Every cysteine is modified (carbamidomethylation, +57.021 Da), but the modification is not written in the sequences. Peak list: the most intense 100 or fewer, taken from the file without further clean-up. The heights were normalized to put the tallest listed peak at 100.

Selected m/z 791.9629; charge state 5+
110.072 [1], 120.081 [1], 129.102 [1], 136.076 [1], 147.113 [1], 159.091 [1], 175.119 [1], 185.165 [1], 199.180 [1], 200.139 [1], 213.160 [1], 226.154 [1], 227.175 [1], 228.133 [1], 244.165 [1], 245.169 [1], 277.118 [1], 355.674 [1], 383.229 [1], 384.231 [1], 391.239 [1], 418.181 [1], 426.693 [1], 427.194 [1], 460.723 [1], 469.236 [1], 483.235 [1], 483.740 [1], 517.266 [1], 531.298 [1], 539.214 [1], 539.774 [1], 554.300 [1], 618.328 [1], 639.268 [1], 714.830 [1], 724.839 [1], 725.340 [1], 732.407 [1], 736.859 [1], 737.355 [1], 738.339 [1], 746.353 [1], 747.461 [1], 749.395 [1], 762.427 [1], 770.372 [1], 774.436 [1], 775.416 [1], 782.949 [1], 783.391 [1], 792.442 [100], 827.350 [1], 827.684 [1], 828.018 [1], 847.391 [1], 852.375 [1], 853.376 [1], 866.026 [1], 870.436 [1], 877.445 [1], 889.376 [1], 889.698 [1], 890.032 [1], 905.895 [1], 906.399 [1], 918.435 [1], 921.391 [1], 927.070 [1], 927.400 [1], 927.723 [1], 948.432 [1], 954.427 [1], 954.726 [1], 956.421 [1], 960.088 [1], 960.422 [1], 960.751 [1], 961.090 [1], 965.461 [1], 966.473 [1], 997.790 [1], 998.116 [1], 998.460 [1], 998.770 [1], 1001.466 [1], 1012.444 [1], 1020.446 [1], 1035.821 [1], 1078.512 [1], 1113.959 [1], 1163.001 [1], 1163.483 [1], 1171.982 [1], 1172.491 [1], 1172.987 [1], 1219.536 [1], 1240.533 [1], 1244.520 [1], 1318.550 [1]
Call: NLHNCVNIIVLADHGMDQTSCDRVEYMTDYFPK
Conf.: 99%
Not ruled out: none
Mods: only the fixed ones
Chemical formula: C169H259N47O55S4
Calculated monoisotopic mass: 3954.7798 Da
Precursor mass error: -0.4 ppm
Backbone bonds with an ion: 19 of 32
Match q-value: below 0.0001
Protein match: Ectonucleotide pyrophosphatase/phosphodiesterase family member 3 (Enpp3, Q6DYE8)
Taxon: Mus musculus
Observed mass: 3954.778 Da
Order not shown by the fragments: N1-L2, H3-C5, A12-D13, G15-D17, S20-D22, R23-M27, T28-D29
Assigned peaks: 960.422 [y24 3+ M+1], 244.165 [y2], 852.375 [b7], 960.088 [y24 3+], 965.461 [b8], 960.751 [y24 3+ M+2], 136.076 [immonium Y], 927.400 [y23 3+ M+1], 998.116 [y25 3+ M+1], 120.081 [immonium F], 927.070 [y23 3+], 426.693 [b7 2+], 483.235 [b8 2+], 738.339 [b6], 129.102 [y1-H2O], 185.165 [internal-IV-CO], 724.839 [y11 2+], 639.268 [b5], 853.376 [b7 M+1], 554.300 [y4], 997.790 [y25 3+], 147.113 [y1], 213.160 [internal-IV], 200.139 [a2], 827.684 [y20 3+ M+1], 226.154 [y2-H2O], 1163.483 [y19-NH3 2+], 1163.001 [y19-H2O 2+], 1171.982 [y19 2+], 725.340 [y11 2+ M+1], 483.740 [b8 2+ M+1], 961.090 [y24 3+ M+3], 110.072 [immonium H], 827.350 [y20 3+], 889.376 [y22 3+], 228.133 [b2], 391.239 [y3], 1172.491 [y19 2+ M+1], 948.432 [b8-NH3], 1172.987 [y19 2+ M+2], 770.372 [y6], 906.399 [y14 2+ M+1], 828.018 [y20 3+ M+2], 427.194 [b7 2+ M+1], 956.421 [y15 2+], 199.180 [internal-II-CO], 539.774 [b9 2+], 1020.446 [y16 2+], 905.895 [y14 2+], 1240.533 [y20 2+], 418.181 [b7-NH3 2+], 245.169 [y2 M+1], 227.175 [internal-II]

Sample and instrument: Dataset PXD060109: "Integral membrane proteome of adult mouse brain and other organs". Species of origin: Mus musculus. The sample: genotype: wild type; material: kidney; extract: integral membrane fraction (carbonate-extracted); time: adult. Proteolytic enzyme: trypsin.